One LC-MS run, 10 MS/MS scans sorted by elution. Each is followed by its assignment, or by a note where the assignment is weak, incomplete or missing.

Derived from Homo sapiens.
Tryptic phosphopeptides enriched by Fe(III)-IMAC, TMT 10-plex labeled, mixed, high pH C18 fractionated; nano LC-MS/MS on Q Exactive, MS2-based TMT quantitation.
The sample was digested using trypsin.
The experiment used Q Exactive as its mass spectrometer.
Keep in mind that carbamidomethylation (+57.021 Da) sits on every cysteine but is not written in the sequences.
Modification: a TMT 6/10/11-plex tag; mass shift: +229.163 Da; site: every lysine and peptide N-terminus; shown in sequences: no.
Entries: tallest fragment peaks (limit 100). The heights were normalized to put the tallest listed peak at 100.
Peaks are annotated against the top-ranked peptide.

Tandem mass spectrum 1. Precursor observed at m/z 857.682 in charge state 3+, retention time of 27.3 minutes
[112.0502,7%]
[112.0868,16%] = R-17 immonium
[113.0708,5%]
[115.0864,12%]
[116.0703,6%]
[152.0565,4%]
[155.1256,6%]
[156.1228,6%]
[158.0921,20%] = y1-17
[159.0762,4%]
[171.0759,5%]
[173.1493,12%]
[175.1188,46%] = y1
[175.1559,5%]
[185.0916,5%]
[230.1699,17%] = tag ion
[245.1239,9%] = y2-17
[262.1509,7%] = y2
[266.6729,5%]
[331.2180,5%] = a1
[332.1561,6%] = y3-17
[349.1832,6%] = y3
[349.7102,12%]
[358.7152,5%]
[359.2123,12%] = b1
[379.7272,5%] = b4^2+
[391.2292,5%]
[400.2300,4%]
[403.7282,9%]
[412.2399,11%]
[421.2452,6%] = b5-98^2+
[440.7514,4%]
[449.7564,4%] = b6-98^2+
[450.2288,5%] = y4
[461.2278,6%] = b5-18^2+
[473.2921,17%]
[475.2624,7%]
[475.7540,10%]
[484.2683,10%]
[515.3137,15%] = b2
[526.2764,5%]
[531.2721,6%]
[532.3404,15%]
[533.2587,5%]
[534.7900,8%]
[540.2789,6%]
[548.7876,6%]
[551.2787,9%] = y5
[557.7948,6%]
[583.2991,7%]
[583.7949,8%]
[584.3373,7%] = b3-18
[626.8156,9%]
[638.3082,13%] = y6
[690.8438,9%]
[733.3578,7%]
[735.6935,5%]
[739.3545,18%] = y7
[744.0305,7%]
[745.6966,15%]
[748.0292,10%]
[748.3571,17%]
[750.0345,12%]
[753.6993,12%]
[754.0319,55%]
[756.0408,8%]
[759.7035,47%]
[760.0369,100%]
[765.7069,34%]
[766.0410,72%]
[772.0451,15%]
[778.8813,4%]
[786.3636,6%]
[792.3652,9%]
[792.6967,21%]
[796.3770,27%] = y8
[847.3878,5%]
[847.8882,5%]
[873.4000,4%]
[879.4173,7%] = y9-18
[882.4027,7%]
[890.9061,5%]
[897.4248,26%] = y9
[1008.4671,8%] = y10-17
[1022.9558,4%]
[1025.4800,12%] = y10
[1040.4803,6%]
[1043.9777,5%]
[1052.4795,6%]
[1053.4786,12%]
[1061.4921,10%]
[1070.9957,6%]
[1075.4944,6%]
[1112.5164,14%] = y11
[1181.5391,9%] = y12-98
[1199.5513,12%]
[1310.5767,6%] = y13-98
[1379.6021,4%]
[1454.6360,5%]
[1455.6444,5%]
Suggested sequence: ERSRT[Phospho]GS[Phospho]ES[Phospho]SQTGTSTTSSR
Confidence: 0.55
Not ruled out: ERS[Phospho]RTGS[Phospho]ES[Phospho]SQTGTSTTSSR [0.15]; ERSRT[Phospho]GS[Phospho]ESS[Phospho]QTGTSTTSSR [0.10]
The fragments leave the site open.
Precursor neutral mass: 2570.024 Da

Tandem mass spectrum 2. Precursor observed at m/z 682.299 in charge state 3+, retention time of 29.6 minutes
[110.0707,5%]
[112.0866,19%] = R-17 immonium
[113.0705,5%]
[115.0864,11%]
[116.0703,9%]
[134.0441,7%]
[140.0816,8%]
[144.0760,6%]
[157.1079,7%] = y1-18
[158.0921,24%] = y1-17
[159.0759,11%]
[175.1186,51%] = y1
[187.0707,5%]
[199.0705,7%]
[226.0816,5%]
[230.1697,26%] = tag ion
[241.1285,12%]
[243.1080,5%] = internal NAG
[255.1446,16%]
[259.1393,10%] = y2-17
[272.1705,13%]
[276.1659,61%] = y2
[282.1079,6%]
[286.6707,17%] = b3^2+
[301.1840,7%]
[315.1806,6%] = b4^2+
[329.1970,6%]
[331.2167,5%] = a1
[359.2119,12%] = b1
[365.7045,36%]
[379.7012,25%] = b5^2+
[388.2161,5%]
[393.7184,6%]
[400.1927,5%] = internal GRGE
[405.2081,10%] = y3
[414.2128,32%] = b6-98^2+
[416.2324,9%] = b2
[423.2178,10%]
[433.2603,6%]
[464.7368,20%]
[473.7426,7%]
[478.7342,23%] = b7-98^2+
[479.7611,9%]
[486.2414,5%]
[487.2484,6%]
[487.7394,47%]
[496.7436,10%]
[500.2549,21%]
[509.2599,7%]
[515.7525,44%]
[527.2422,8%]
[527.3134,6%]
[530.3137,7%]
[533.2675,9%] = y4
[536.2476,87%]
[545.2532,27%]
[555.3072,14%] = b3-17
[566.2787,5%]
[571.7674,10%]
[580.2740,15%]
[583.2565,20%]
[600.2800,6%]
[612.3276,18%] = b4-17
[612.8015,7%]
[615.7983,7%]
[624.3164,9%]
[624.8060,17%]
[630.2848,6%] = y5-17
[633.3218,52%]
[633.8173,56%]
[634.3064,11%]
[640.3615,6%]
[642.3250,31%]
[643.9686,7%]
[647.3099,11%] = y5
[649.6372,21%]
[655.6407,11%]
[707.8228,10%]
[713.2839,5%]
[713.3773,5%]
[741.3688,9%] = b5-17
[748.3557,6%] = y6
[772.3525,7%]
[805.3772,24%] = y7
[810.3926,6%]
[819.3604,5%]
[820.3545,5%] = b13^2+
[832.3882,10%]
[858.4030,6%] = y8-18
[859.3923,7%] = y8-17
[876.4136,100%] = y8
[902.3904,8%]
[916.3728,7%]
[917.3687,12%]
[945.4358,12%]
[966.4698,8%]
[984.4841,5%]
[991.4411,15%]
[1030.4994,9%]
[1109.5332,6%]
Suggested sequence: EGRGES[Phospho]ENAGTNQETR selected as M+1
Confidence: 0.99
Monoisotopic mass: 2042.8857 Da; Bond coverage: 13 of 15; Protein match: Serine/arginine-rich splicing factor 4 (SRSF4, Q08170); Residues: 426-441; Precursor neutral mass: 2043.875 Da (M+1 peak)

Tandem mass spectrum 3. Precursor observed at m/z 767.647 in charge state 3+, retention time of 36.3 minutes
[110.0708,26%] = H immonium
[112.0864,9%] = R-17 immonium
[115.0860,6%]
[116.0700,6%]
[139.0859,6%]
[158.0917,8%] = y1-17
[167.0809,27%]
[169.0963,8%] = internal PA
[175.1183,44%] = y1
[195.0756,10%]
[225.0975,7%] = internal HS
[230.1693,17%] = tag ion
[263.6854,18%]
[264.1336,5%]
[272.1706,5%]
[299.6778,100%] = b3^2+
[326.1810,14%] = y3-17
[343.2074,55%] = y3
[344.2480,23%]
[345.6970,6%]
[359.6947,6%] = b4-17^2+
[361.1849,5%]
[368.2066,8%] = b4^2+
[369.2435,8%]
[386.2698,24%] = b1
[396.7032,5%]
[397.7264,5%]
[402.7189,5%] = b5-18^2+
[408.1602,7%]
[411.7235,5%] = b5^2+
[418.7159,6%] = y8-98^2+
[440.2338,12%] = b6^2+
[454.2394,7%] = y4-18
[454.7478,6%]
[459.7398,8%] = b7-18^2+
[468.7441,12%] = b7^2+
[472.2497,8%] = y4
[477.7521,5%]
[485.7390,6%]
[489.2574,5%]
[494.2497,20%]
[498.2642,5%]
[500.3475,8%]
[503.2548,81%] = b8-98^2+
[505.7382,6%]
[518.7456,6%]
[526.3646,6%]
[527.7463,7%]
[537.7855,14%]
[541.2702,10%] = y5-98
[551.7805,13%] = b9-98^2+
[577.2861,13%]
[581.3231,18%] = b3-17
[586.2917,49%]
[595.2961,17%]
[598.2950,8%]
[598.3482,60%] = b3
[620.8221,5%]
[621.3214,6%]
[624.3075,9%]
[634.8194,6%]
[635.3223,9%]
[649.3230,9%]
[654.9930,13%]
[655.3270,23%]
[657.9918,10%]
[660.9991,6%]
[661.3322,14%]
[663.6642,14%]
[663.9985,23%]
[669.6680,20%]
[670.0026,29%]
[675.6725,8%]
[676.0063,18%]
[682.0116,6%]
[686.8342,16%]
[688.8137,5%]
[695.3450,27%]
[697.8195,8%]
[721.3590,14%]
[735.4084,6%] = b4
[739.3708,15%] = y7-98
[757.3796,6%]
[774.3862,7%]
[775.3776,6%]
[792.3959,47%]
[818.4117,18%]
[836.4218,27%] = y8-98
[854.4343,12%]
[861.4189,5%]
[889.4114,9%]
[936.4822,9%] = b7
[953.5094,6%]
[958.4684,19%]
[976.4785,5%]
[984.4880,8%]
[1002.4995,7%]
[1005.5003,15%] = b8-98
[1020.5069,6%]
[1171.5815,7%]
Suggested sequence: RPDHSGGS[Phospho]PS[Phospho]PPTS[Phospho]EPAR
Confidence: 0.90
Not ruled out: RPDHSGGS[Phospho]PS[Phospho]PPT[Phospho]SEPAR [0.05]
The fragments leave the site open.
Monoisotopic mass: 2299.9228 Da; Bond coverage: 9 of 17; Protein match: Smad nuclear-interacting protein 1 (SNIP1, Q8TAD8); Residues: 45-62; Precursor neutral mass: 2299.919 Da

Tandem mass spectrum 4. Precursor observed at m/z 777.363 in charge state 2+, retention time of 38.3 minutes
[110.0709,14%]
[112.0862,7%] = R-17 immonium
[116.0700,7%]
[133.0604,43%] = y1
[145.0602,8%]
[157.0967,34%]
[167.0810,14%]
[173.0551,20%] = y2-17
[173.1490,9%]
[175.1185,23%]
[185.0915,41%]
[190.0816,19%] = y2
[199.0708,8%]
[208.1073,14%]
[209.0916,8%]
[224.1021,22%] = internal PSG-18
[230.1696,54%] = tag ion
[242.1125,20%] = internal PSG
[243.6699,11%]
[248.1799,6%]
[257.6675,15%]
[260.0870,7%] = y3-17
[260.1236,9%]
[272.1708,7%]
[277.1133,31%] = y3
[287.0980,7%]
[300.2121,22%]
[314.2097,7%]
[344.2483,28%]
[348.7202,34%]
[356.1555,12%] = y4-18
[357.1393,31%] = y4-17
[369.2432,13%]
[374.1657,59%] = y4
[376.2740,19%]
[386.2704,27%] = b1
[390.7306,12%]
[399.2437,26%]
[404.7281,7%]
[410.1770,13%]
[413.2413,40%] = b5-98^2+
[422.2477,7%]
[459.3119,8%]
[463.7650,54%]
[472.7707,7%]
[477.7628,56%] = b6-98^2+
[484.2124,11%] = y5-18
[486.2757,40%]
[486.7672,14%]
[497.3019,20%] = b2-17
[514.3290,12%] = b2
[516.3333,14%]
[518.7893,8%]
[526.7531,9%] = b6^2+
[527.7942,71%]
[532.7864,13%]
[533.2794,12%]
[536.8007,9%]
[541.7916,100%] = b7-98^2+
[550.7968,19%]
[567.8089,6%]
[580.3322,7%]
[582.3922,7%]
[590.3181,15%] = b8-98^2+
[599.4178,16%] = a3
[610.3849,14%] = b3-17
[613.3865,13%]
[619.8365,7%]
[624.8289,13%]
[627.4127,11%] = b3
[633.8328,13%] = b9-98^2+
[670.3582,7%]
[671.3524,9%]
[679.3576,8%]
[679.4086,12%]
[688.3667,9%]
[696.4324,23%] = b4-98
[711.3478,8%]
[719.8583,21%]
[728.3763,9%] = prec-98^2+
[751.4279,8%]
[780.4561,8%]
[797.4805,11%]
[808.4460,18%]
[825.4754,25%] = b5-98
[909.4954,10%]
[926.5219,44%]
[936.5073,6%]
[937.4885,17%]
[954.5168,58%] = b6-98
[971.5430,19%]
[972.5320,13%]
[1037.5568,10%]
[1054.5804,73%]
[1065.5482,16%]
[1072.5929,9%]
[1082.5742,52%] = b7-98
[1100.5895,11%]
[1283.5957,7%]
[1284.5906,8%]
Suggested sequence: RQLS[Phospho]EEQPSGN
Confidence: 0.99
Monoisotopic mass: 1552.7086 Da; Bond coverage: 8 of 10; Protein match: mRNA (2'-O-methyladenosine-N(6)-)-methyltransferase (PCIF1, Q9H4Z3); Residues: 113-123; Precursor neutral mass: 1552.711 Da; Termini: one end was not made by the enzyme

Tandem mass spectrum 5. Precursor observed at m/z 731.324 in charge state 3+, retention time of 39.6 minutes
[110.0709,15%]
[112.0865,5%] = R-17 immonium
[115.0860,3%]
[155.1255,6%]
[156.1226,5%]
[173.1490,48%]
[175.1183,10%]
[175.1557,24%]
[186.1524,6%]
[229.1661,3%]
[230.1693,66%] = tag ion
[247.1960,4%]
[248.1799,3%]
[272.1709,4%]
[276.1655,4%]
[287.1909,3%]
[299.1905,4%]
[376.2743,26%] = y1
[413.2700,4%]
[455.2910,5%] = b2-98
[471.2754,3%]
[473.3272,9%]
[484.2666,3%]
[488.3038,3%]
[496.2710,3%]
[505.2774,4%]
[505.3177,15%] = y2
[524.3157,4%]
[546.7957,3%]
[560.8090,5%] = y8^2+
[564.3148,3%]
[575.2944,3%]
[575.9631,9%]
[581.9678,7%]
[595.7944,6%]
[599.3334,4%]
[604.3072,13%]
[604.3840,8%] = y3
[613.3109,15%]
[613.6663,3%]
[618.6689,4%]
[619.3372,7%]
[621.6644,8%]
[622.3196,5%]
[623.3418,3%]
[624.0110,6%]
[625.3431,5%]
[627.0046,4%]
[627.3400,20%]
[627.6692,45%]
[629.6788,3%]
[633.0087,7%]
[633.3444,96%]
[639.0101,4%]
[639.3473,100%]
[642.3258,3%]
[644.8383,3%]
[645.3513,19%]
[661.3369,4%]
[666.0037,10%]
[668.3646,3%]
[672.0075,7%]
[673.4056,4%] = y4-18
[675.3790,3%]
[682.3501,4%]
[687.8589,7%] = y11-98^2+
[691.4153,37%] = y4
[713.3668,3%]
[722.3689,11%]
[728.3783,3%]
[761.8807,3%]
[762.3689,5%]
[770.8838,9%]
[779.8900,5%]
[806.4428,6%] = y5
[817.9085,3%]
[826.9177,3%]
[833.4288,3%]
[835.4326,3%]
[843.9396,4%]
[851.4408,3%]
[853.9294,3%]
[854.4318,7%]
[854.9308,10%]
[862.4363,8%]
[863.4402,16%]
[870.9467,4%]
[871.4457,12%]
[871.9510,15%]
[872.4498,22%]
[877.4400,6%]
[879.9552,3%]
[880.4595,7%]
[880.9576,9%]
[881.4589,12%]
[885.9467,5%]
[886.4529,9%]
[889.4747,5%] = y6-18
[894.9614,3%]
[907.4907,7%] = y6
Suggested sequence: S[Phospho]RS[Phospho]GS[Phospho]QGRTDSVEK
Confidence: 0.60
Not ruled out: S[Phospho]RS[Phospho]GSQGRT[Phospho]DSVEK [0.05]
The fragments leave the site open.
Precursor neutral mass: 2190.950 Da

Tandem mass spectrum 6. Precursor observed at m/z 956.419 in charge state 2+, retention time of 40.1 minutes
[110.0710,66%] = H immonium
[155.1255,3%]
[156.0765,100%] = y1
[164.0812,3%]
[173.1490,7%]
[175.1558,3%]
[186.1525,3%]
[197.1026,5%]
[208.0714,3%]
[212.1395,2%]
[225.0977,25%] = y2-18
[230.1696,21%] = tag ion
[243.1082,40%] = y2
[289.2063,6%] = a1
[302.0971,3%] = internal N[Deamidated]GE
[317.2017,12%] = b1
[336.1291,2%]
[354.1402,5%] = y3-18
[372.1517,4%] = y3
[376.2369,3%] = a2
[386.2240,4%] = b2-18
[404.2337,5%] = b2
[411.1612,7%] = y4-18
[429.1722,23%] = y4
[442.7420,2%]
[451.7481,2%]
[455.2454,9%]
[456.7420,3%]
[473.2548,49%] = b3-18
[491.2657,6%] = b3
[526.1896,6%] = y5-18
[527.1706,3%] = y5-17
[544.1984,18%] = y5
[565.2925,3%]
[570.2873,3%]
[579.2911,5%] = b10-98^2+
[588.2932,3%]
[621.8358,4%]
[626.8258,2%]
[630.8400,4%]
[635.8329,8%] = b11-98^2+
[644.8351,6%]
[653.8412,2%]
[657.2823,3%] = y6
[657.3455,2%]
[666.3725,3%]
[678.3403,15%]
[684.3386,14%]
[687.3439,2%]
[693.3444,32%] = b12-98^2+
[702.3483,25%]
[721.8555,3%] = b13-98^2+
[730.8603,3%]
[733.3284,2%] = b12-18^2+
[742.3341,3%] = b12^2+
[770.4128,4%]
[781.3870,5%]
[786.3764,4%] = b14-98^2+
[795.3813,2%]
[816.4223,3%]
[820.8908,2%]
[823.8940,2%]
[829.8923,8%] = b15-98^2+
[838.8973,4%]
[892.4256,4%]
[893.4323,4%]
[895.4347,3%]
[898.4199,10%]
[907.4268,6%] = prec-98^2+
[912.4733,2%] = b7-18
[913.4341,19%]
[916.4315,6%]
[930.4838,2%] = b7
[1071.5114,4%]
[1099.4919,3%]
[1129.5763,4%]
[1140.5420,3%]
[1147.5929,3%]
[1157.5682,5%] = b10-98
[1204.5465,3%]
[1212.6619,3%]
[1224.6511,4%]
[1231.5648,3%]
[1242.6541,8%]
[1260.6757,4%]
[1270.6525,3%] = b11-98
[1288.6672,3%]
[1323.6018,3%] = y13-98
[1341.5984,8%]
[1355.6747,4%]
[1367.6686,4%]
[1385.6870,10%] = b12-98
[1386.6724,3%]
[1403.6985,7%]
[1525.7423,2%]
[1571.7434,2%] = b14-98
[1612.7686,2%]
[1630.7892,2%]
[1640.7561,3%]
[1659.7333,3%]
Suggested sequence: SSSPRGEAS[Phospho]SLN[Deamidated]GESH
Confidence: 0.90
Monoisotopic mass: 1910.8210 Da; Bond coverage: 10 of 15; Protein match: YY1-associated factor 2 (YAF2, Q8IY57); Residues: 165-180; Precursor neutral mass: 1910.823 Da

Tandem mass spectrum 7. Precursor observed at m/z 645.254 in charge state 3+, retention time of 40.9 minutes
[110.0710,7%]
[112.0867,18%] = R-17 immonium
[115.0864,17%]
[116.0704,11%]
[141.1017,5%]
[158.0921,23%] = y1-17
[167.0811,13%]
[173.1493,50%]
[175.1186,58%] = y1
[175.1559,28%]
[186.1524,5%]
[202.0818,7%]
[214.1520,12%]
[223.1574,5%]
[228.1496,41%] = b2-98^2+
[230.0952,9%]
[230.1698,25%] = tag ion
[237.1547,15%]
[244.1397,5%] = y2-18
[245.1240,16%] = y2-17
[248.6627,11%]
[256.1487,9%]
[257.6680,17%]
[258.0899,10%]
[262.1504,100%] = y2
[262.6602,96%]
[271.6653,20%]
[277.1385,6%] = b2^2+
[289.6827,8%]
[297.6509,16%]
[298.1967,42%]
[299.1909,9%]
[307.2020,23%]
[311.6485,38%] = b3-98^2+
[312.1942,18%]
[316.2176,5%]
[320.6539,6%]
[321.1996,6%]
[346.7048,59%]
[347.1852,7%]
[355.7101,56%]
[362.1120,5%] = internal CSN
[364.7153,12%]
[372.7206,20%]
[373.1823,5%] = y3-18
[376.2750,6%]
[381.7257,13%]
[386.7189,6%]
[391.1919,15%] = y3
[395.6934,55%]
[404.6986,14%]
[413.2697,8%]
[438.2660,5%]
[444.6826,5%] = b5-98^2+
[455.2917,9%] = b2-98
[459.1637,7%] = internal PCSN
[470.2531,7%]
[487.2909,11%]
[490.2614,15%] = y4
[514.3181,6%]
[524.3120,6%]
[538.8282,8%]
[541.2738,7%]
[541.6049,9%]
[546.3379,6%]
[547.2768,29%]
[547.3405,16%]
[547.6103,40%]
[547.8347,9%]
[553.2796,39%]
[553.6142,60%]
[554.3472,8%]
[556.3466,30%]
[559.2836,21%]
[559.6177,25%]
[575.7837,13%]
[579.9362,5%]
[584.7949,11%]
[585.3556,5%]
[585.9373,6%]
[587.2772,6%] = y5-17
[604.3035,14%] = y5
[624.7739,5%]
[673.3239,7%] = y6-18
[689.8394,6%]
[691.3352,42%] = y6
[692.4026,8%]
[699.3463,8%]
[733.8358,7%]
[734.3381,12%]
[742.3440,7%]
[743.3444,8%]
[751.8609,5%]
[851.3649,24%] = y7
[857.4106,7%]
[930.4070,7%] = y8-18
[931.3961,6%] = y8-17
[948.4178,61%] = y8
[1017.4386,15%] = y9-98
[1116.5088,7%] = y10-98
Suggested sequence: S[Phospho]RS[Phospho]VS[Phospho]PCSNVESR
Confidence: 0.99
Monoisotopic mass: 1932.7406 Da; Bond coverage: 9 of 12; Protein match: Serine/arginine repetitive matrix protein 2 (SRRM2, Q9UQ35); Residues: 950-962; Precursor neutral mass: 1932.740 Da

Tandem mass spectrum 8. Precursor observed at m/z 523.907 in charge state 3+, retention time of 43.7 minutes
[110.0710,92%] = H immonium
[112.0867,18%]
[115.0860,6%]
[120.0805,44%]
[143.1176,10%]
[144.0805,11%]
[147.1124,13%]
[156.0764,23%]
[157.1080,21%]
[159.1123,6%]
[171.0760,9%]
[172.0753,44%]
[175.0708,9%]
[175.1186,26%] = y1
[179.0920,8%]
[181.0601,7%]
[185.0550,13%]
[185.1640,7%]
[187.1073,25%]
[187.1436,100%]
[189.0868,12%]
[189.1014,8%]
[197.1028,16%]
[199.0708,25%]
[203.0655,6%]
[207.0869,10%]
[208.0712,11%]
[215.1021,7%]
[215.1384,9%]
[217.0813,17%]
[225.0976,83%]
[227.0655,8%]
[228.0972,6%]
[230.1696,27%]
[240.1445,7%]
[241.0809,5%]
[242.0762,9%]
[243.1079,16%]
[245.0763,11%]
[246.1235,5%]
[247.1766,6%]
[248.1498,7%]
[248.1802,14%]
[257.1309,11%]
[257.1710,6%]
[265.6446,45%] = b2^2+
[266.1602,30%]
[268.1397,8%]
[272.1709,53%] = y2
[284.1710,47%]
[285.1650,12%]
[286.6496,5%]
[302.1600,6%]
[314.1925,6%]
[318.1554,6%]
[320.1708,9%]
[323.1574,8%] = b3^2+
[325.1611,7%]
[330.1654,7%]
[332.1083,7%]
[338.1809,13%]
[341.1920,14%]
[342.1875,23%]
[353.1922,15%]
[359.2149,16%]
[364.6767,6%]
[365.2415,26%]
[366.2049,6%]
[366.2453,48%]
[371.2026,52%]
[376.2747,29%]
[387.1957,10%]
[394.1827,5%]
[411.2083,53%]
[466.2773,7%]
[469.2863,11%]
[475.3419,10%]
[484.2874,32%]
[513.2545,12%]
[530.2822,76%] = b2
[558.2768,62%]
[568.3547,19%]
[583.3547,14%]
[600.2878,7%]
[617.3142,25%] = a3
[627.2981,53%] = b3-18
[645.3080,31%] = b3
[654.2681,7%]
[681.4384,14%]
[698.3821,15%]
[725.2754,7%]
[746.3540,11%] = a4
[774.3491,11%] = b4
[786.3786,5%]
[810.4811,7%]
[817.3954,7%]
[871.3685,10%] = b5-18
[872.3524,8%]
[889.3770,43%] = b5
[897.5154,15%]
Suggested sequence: HYDEDS[Phospho]AIGPR selected as M+1
Confidence: 0.90
Monoisotopic mass: 1567.6871 Da; Bond coverage: 6 of 10; Protein match: Augurin (ECRG4, Q9H1Z8); Residues: 122-132; Precursor neutral mass: 1568.699 Da (M+1 peak)

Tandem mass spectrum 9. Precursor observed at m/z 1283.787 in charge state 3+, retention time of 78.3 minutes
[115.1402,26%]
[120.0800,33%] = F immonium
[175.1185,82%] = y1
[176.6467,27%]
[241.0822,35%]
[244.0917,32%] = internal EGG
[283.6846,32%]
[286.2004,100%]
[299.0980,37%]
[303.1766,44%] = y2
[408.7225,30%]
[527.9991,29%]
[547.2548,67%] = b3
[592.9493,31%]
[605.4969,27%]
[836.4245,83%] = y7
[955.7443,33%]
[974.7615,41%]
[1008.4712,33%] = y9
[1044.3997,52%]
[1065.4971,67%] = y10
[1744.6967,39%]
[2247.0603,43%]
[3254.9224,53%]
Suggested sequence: SDDTS[Phospho]DDDFM[Oxidation]EEGGEEDGGS[Phospho]DGMGGDGSEFLQR selected as M+1
Confidence: 0.25
Not ruled out: SDDT[Phospho]S[Phospho]DDDFM[Oxidation]EEGGEEDGGSDGMGGDGSEFLQR selected as M+1 [0.15]; SDDT[Phospho]SDDDFM[Oxidation]EEGGEEDGGS[Phospho]DGMGGDGSEFLQR selected as M+1 [0.10]; SDDT[Phospho]S[Phospho]DDDFMEEGGEEDGGSDGM[Oxidation]GGDGSEFLQR selected as M+1 [0.10]
The fragments leave the site open.
Precursor neutral mass: 3848.339 Da (M+1 peak)

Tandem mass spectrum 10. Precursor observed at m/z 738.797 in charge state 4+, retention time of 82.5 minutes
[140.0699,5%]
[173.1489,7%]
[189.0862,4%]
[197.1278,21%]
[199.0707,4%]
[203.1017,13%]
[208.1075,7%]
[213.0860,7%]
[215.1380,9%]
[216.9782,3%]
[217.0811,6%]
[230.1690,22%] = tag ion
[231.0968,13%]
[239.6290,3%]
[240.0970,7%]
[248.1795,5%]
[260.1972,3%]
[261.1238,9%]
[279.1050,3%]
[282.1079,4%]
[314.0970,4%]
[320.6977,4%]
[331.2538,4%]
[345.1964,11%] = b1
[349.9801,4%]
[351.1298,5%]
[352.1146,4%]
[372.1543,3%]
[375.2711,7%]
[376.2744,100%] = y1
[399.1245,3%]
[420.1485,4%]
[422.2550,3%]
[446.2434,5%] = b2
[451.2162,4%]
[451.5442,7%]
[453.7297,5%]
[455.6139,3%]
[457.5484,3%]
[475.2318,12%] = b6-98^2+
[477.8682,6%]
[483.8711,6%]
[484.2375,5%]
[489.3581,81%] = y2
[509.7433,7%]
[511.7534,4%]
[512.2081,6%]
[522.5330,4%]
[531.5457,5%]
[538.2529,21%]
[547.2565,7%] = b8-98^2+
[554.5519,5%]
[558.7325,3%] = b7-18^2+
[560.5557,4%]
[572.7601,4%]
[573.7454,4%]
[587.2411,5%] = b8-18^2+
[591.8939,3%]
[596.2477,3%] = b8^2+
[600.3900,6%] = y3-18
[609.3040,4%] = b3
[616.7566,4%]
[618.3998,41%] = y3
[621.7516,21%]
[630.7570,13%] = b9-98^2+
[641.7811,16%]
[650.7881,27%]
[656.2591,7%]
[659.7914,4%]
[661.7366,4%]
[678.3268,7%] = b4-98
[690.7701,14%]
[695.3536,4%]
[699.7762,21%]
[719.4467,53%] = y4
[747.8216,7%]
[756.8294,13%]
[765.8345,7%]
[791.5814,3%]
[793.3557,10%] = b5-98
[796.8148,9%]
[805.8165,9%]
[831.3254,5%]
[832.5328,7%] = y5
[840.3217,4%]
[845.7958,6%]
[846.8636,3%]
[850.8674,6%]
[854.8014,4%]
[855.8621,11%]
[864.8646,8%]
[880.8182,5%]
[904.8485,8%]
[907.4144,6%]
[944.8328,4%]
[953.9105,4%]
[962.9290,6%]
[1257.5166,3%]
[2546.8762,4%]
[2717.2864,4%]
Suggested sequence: DTYS[Phospho]DRSGS[Phospho]SS[Phospho]PDS[Phospho]EITELK
Confidence: 0.30
Not ruled out: DTYS[Phospho]DRSGS[Phospho]S[Phospho]S[Phospho]PDSEITELK [0.20]; DTYS[Phospho]DRS[Phospho]GSSS[Phospho]PDS[Phospho]EITELK [0.15]; DTYS[Phospho]DRS[Phospho]GSS[Phospho]S[Phospho]PDSEITELK [0.15]
The fragments leave the site open.
Precursor neutral mass: 2951.159 Da